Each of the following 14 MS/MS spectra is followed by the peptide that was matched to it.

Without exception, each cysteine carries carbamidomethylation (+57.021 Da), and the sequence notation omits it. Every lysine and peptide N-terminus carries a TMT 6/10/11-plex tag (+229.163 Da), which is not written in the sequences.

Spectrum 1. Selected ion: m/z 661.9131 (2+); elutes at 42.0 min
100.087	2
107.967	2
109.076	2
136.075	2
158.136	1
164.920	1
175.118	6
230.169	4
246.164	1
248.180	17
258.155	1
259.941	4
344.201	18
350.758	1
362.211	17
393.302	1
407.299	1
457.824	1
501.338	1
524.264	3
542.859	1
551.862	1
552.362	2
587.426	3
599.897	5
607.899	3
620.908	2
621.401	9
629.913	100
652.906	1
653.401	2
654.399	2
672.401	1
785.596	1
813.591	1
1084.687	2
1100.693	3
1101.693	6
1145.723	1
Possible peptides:
* KLITSM[Oxidation]R	90%
Mass error: -3.1 ppm; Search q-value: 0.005; Species: Mus musculus; Neutral mass: 1321.812 Da; Order not shown by the fragments: none
What each peak is: 175.118 -> y1, 587.426 -> b1, 813.591 -> b3, 457.824 -> b4++, 501.338 -> b5++, 258.155 -> y2-CH4SO, 672.401 -> y6-CH4SO, 785.596 -> a3, 629.913 -> p-CH4SO++, 652.906 -> p-H2O++, 653.401 -> p-NH3++, 230.169 -> whole tag

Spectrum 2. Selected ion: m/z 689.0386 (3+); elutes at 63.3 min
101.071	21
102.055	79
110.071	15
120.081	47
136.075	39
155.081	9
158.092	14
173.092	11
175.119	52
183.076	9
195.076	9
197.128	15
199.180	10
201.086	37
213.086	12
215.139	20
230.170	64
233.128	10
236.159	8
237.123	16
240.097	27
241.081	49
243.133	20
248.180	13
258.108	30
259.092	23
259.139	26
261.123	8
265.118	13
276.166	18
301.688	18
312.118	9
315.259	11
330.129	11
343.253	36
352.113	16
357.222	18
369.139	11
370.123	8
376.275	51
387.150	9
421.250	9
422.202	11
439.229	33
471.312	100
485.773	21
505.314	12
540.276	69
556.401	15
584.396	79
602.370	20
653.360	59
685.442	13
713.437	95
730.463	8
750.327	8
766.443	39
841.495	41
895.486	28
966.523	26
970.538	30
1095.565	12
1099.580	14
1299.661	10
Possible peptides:
* LQLEQEEAELLTYTR	99%
Mass error: -0.1 ppm; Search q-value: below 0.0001; Species: Mus musculus; Neutral mass: 2064.094 Da; Order not shown by the fragments: none
What each peak is: 175.119 -> y1, 276.166 -> y2, 439.229 -> y3, 540.276 -> y4, 653.360 -> y5, 766.443 -> y6, 895.486 -> y7, 966.523 -> y8, 1095.565 -> y9, 343.253 -> b1, 471.312 -> b2, 584.396 -> b3, 713.437 -> b4, 841.495 -> b5, 970.538 -> b6, 1099.580 -> b7, 1299.661 -> b9, 158.092 -> y1-NH3, 259.139 -> y2-NH3, 422.202 -> y3-NH3, 315.259 -> a1, 556.401 -> a3, 685.442 -> a4, 173.092 -> int. EA-CO, 183.076 -> int. EA-H2O, 197.128 -> int. LT-H2O, 201.086 -> int. EA, 215.139 -> int. LT, 237.123 -> int. TY-CO, 240.097 -> int. EQ-H2O, 241.081 -> int. EE-H2O, 243.133 -> int. LE, 258.108 -> int. EQ, 259.092 -> int. EE, 265.118 -> int. TY, 312.118 -> int. EEA-H2O, 330.129 -> int. EEA, 369.139 -> int. EQE-H2O, 387.150 -> int. EQE, 101.071 -> immonium Q, 102.055 -> immonium E, 136.075 -> immonium Y, 230.170 -> whole tag

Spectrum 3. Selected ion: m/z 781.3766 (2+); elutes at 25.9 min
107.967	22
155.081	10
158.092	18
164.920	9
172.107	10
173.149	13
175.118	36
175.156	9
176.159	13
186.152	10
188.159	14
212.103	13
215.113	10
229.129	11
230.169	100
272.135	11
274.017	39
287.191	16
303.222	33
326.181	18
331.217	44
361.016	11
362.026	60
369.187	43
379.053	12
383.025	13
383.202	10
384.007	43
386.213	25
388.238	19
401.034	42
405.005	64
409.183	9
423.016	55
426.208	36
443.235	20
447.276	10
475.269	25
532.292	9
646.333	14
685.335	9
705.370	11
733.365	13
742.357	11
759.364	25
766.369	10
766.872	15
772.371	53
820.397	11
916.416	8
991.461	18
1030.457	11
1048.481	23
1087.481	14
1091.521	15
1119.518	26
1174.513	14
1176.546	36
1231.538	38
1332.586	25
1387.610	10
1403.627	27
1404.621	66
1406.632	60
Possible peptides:
* TGSGGGSSGGGGAGPGGR	99%
Mass error: -3.6 ppm; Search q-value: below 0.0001; Species: Mus musculus; Neutral mass: 1560.739 Da; Order not shown by the fragments: P15-G17
What each peak is: 175.118 -> y1, 386.213 -> y4, 443.235 -> y5, 685.335 -> y9, 742.357 -> y10, 916.416 -> y12, 1030.457 -> y14, 1087.481 -> y15, 1174.513 -> y16, 1231.538 -> y17, 331.217 -> b1, 388.238 -> b2, 475.269 -> b3, 532.292 -> b4, 646.333 -> b6, 733.365 -> b7, 820.397 -> b8, 991.461 -> b11, 1048.481 -> b12, 1119.518 -> b13, 1176.546 -> b14, 158.092 -> y1-NH3, 215.113 -> y2-NH3, 272.135 -> y3-NH3, 369.187 -> y4-NH3, 426.208 -> y5-NH3, 303.222 -> a1, 447.276 -> a3, 705.370 -> a7, 1091.521 -> a13, 772.371 -> p-H2O++, 155.081 -> int. GP, 212.103 -> int. GPG, 230.169 -> whole tag

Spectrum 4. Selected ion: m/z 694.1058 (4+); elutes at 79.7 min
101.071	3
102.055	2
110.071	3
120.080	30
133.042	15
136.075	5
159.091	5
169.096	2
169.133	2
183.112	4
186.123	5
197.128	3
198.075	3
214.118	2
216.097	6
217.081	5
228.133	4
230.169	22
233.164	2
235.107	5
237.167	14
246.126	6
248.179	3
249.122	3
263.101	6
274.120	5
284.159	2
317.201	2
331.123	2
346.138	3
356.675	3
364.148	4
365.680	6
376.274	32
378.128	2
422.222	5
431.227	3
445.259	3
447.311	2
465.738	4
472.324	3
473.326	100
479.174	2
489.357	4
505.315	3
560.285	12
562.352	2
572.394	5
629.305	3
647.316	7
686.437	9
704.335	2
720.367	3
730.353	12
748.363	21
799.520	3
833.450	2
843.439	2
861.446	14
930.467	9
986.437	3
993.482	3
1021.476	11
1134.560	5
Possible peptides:
* SQDSTLCLFTDFDSQINVPK	99%
Mass error: -3.8 ppm; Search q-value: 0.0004; Neutral mass: 2772.394 Da; Order not shown by the fragments: F9-Q15
What each peak is: 376.274 -> y1, 473.326 -> y2, 237.167 -> y2++, 572.394 -> y3, 686.437 -> y4, 799.520 -> y5, 317.201 -> b1, 445.259 -> b2, 560.285 -> b3, 647.316 -> b4, 748.363 -> b5, 861.446 -> b6, 1021.476 -> b7, 1134.560 -> b8, 629.305 -> b4-H2O, 730.353 -> b5-H2O, 843.439 -> b6-H2O, 720.367 -> a5, 833.450 -> a6, 993.482 -> a7, 169.133 -> int. VP-CO, 186.123 -> int. NV-CO, 197.128 -> int. VP, 214.118 -> int. NV, 216.097 -> int. SQ, 217.081 -> int. TD, 228.133 -> int. IN, 235.107 -> int. DF-CO, 246.126 -> int. LC-CO, 249.122 -> int. FT, 263.101 -> int. DF, 274.120 -> int. LC, 331.123 -> int. QDS, 346.138 -> int. FTD-H2O, 364.148 -> int. FTD, 378.128 -> int. DFD, 479.174 -> int. TDFD, 101.071 -> immonium Q, 120.080 -> immonium F, 133.042 -> immonium C(cam), 230.169 -> whole tag

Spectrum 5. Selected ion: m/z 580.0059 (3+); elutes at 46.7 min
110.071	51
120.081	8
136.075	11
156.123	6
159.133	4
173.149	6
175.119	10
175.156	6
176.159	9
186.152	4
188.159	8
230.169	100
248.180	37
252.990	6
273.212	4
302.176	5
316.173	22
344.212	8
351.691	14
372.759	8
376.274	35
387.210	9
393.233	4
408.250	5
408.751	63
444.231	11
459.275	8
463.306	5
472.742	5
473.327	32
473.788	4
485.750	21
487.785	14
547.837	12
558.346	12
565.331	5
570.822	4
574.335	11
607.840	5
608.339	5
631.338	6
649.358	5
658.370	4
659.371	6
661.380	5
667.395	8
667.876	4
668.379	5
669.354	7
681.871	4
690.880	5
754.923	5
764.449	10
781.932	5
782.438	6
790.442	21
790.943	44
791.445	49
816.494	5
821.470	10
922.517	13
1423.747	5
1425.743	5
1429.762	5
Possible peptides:
* NKDTGPSGFK	99%
Mass error: -4.1 ppm; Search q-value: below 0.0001; Species: Mus musculus; Neutral mass: 1736.996 Da; Order not shown by the fragments: K2-D3, S7-G8
What each peak is: 376.274 -> y1, 667.395 -> y4, 764.449 -> y5, 821.470 -> y6, 922.517 -> y7, 344.212 -> b1, 816.494 -> b3, 408.751 -> b3++, 459.275 -> b4++, 487.785 -> b5++, 608.339 -> b8++, 681.871 -> b9++, 570.822 -> b7-H2O++, 574.335 -> p-NH3+++, 120.081 -> immonium F, 230.169 -> whole tag

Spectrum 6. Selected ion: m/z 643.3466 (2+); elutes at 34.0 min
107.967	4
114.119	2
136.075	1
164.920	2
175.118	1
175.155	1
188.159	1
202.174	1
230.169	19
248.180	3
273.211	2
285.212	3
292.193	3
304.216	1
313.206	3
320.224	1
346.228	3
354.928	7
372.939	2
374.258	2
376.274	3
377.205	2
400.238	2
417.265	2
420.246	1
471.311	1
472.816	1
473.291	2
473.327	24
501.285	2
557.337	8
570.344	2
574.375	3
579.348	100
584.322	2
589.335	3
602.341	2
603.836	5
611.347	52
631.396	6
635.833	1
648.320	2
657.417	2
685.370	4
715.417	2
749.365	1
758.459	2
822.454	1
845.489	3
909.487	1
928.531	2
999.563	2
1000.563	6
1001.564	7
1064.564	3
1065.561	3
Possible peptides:
* M[Oxidation]STM[Oxidation]TPK	90%
Mass error: -2.9 ppm; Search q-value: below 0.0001; Species: Mus musculus; Neutral mass: 1284.679 Da; Order not shown by the fragments: T3-M4
What each peak is: 376.274 -> y1, 473.327 -> y2, 574.375 -> y3, 822.454 -> y5, 909.487 -> y6, 377.205 -> b1, 758.459 -> y5-CH4SO, 845.489 -> y6-CH4SO, 400.238 -> b2-CH4SO, 501.285 -> b3-CH4SO, 648.320 -> b4-CH4SO, 749.365 -> b5-CH4SO, 611.347 -> p-CH4SO++, 230.169 -> whole tag

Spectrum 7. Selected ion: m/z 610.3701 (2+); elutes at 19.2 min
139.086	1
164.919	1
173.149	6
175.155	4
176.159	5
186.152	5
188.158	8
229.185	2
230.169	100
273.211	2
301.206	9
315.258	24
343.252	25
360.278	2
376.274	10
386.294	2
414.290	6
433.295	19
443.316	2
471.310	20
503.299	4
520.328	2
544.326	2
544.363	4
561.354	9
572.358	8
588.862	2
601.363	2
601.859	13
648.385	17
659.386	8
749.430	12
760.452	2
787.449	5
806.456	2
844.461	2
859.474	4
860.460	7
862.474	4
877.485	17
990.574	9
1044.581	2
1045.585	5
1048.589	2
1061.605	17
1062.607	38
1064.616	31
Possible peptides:
* LQTSQGK	99%
Mass error: -6.7 ppm; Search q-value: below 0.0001; Species: Mus musculus; Neutral mass: 1218.726 Da; Order not shown by the fragments: none
What each peak is: 376.274 -> y1, 433.295 -> y2, 561.354 -> y3, 648.385 -> y4, 749.430 -> y5, 877.485 -> y6, 343.252 -> b1, 471.310 -> b2, 572.358 -> b3, 659.386 -> b4, 787.449 -> b5, 844.461 -> b6, 544.326 -> y3-NH3, 859.474 -> y6-H2O, 860.460 -> y6-NH3, 315.258 -> a1, 443.316 -> a2, 544.363 -> a3, 601.363 -> p-H2O++, 601.859 -> p-NH3++, 230.169 -> whole tag

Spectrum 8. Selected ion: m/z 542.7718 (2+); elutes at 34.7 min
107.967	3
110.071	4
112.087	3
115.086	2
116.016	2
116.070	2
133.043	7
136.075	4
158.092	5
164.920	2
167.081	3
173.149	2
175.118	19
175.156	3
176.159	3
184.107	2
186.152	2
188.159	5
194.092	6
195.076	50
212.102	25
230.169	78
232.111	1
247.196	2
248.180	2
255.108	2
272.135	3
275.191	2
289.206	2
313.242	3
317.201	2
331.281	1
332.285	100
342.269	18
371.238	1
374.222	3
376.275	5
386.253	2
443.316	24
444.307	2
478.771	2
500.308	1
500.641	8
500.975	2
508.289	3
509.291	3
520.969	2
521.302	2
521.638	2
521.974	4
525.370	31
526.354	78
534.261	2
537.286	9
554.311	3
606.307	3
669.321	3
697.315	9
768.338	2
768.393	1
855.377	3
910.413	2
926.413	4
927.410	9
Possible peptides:
* SGYCVNR	90%
Mass error: -4.0 ppm; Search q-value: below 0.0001; Species: Mus musculus; Neutral mass: 1083.529 Da; Order not shown by the fragments: V5-N6
What each peak is: 175.118 -> y1, 768.338 -> y6, 317.201 -> b1, 374.222 -> b2, 537.286 -> b3, 697.315 -> b4, 158.092 -> y1-NH3, 272.135 -> y2-NH3, 289.206 -> a1, 509.291 -> a3, 669.321 -> a4, 534.261 -> p-NH3++, 112.087 -> immonium R-NH3, 133.043 -> immonium C(cam), 136.075 -> immonium Y, 230.169 -> whole tag

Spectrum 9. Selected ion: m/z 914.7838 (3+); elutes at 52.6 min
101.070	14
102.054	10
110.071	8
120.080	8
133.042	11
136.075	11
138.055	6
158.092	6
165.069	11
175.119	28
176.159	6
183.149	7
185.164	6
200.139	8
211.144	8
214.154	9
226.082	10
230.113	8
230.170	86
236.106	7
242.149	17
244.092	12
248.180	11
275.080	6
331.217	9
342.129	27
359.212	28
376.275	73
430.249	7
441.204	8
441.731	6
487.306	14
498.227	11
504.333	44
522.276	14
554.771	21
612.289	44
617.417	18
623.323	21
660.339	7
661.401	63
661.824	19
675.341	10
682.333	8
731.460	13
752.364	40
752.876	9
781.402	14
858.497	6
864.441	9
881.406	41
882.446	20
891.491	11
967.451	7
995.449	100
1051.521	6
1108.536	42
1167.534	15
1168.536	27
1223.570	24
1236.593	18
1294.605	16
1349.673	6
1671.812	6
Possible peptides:
* EYTEENIQLVADGCCNLQK	99%
Mass error: -4.0 ppm; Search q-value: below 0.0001; Species: Mus musculus; Neutral mass: 2741.330 Da; Order not shown by the fragments: none
What each peak is: 376.275 -> y1, 504.333 -> y2, 617.417 -> y3, 731.460 -> y4, 891.491 -> y5, 1051.521 -> y6, 554.771 -> y7++, 1223.570 -> y8, 612.289 -> y8++, 1294.605 -> y9, 359.212 -> b1, 522.276 -> b2, 623.323 -> b3, 752.364 -> b4, 881.406 -> b5, 995.449 -> b6, 1108.536 -> b7, 1236.593 -> b8, 1349.673 -> b9, 487.306 -> y2-NH3, 331.217 -> a1, 967.451 -> a6, 214.154 -> int. IQ-CO, 226.082 -> int. EN-H2O, 242.149 -> int. IQ, 244.092 -> int. EN, 275.080 -> int. CN, 101.070 -> immonium Q, 102.054 -> immonium E, 133.042 -> immonium C(cam), 136.075 -> immonium Y, 230.170 -> whole tag

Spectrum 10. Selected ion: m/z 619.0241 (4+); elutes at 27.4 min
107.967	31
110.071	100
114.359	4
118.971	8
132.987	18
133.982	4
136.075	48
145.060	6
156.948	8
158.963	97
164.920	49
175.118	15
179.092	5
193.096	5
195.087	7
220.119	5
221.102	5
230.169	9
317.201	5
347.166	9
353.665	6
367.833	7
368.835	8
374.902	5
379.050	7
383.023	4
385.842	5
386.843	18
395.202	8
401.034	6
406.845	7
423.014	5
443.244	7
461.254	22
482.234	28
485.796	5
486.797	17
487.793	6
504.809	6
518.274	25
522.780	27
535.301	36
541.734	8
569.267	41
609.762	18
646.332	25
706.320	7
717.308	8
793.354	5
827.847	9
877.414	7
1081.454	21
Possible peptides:
* SGSGQSSGYSQHGSGSSHSSGYR	99%
Mass error: -7.3 ppm; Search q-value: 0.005; Species: Homo sapiens; Neutral mass: 2472.067 Da; Order not shown by the fragments: G2-S3, S6-G8, S10-Q11, G13-S16, G21-Y22
What each peak is: 175.118 -> y1, 395.202 -> y3, 482.234 -> y4, 569.267 -> y5, 706.320 -> y6, 353.665 -> y6++, 793.354 -> y7, 1081.454 -> y11, 609.762 -> y12++, 406.845 -> y12+++, 717.308 -> y14++, 317.201 -> b1, 461.254 -> b3, 518.274 -> b4, 646.332 -> b5, 877.414 -> b8, 443.244 -> b3-H2O, 145.060 -> int. GS, 195.087 -> int. HG, 110.071 -> immonium H, 136.075 -> immonium Y, 230.169 -> whole tag

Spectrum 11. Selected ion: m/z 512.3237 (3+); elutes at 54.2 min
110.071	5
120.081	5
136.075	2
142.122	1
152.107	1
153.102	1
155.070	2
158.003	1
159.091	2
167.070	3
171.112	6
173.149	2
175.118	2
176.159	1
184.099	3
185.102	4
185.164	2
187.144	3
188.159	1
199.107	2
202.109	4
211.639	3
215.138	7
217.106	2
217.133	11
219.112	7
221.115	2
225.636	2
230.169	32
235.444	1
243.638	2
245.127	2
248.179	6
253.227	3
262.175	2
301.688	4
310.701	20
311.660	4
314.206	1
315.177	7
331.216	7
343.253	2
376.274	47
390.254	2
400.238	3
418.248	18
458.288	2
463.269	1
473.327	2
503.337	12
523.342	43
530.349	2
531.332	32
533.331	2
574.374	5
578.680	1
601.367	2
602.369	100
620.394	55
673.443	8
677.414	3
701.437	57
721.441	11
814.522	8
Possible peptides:
* TSIAVITPFK	99%
Mass error: -2.8 ppm; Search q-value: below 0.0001; Species: Mus musculus; Neutral mass: 1533.949 Da; Order not shown by the fragments: none
What each peak is: 376.274 -> y1, 523.342 -> y2, 262.175 -> y2++, 620.394 -> y3, 310.701 -> y3++, 721.441 -> y4, 331.216 -> b1, 418.248 -> b2, 531.332 -> b3, 602.369 -> b4, 701.437 -> b5, 814.522 -> b6, 400.238 -> b2-H2O, 390.254 -> a2, 503.337 -> a3, 574.374 -> a4, 673.443 -> a5, 171.112 -> int. AV, 187.144 -> int. IT-CO, 199.107 -> int. TP, 215.138 -> int. IT, 217.133 -> int. PF-CO, 245.127 -> int. PF, 314.206 -> int. VIT, 120.081 -> immonium F, 230.169 -> whole tag

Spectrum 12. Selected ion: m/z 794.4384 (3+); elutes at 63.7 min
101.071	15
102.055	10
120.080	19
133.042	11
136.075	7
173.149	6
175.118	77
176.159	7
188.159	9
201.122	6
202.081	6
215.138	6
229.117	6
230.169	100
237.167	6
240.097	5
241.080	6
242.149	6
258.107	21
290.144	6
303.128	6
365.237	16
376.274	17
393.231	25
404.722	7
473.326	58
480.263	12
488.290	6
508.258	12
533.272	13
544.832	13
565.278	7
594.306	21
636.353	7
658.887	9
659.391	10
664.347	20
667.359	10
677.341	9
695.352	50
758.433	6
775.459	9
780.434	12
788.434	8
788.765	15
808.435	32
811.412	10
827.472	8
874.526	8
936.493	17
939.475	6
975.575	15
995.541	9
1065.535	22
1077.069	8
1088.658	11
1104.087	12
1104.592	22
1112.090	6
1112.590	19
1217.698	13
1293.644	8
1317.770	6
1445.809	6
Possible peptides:
* YSNTLQEVELTVQKDR	99%
Mass error: -2.9 ppm; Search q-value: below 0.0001; Species: Mus musculus; Neutral mass: 2380.293 Da; Order not shown by the fragments: Q13-K14
What each peak is: 175.118 -> y1, 290.144 -> y2, 775.459 -> y4, 874.526 -> y5, 975.575 -> y6, 488.290 -> y6++, 1088.658 -> y7, 544.832 -> y7++, 1217.698 -> y8, 658.887 -> y9++, 1445.809 -> y10, 393.231 -> b1, 480.263 -> b2, 594.306 -> b3, 695.352 -> b4, 808.435 -> b5, 936.493 -> b6, 1065.535 -> b7, 1293.644 -> b9, 1104.087 -> b15++, 758.433 -> y4-NH3, 677.341 -> b4-H2O, 365.237 -> a1, 667.359 -> a4, 788.434 -> p-H2O+++, 788.765 -> p-NH3+++, 201.122 -> int. TV, 202.081 -> int. SN, 215.138 -> int. TL, 229.117 -> int. EV, 240.097 -> int. QE-H2O, 242.149 -> int. LQ, 258.107 -> int. QE, 303.128 -> int. SNT, 101.071 -> immonium Q, 102.055 -> immonium E, 136.075 -> immonium Y, 230.169 -> whole tag, 659.391 -> y9++ M+1, 1104.592 -> b15++ M+1

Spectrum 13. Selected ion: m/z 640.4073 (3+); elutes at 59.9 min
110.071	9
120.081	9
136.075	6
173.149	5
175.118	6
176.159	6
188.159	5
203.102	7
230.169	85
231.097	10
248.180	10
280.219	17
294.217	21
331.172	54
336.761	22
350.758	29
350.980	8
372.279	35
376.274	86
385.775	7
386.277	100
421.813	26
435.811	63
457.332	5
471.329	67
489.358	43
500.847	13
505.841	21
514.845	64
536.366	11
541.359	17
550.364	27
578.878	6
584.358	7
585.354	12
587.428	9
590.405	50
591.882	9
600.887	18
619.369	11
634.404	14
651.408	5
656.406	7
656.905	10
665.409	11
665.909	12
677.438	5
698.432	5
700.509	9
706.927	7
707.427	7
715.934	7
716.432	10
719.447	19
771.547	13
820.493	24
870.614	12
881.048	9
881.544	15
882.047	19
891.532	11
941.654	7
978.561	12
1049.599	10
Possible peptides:
* KLAVASATETLK	99%
Mass error: -3.7 ppm; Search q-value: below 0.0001; Species: Mus musculus; Neutral mass: 1918.200 Da; Order not shown by the fragments: none
What each peak is: 376.274 -> y1, 489.358 -> y2, 590.405 -> y3, 719.447 -> y4, 820.493 -> y5, 891.532 -> y6, 978.561 -> y7, 1049.599 -> y8, 587.428 -> b1, 294.217 -> b1++, 700.509 -> b2, 350.758 -> b2++, 771.547 -> b3, 386.277 -> b3++, 870.614 -> b4, 435.811 -> b4++, 941.654 -> b5, 471.329 -> b5++, 514.845 -> b6++, 550.364 -> b7++, 600.887 -> b8++, 665.409 -> b9++, 715.934 -> b10++, 505.841 -> b6-H2O++, 541.359 -> b7-H2O++, 591.882 -> b8-H2O++, 656.406 -> b9-H2O++, 706.927 -> b10-H2O++, 634.404 -> p-H2O+++, 203.102 -> int. TE-CO, 231.097 -> int. TE, 230.169 -> whole tag, 656.905 -> b9-H2O++ M+1, 665.909 -> b9++ M+1, 707.427 -> b10-H2O++ M+1, 716.432 -> b10++ M+1

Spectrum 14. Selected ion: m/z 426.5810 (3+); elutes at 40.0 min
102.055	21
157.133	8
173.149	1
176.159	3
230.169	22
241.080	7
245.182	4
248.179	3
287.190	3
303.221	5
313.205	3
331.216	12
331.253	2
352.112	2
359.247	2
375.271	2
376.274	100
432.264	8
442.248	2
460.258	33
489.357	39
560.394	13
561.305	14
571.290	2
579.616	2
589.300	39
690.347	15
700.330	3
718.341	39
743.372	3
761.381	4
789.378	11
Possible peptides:
* TEEEALK	99%
Mass error: -5.4 ppm; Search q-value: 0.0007; Neutral mass: 1276.721 Da; Order not shown by the fragments: none
What each peak is: 376.274 -> y1, 489.357 -> y2, 245.182 -> y2++, 560.394 -> y3, 331.216 -> b1, 460.258 -> b2, 589.300 -> b3, 718.341 -> b4, 789.378 -> b5, 359.247 -> y1-NH3, 442.248 -> b2-H2O, 571.290 -> b3-H2O, 700.330 -> b4-H2O, 303.221 -> a1, 432.264 -> a2, 561.305 -> a3, 690.347 -> a4, 761.381 -> a5, 102.055 -> immonium E, 230.169 -> whole tag

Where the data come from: Organism: Mus musculus. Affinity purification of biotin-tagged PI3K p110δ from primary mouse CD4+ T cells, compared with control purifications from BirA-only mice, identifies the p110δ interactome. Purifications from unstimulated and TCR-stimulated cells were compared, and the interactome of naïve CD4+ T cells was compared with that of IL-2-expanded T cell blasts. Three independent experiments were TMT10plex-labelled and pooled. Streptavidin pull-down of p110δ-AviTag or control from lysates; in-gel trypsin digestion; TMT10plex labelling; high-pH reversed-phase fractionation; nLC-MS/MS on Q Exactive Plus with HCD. Recorded for this sample: material: CD4+ T cell blasts; extract: streptavidin affinity purification; mixed: p110δ-AviTag vs control pull-down, unstimulated vs TCR-stimulated. The proteins were cleaved with trypsin. The measurements used Q Exactive Plus as the mass spectrometer and HCD for fragmentation.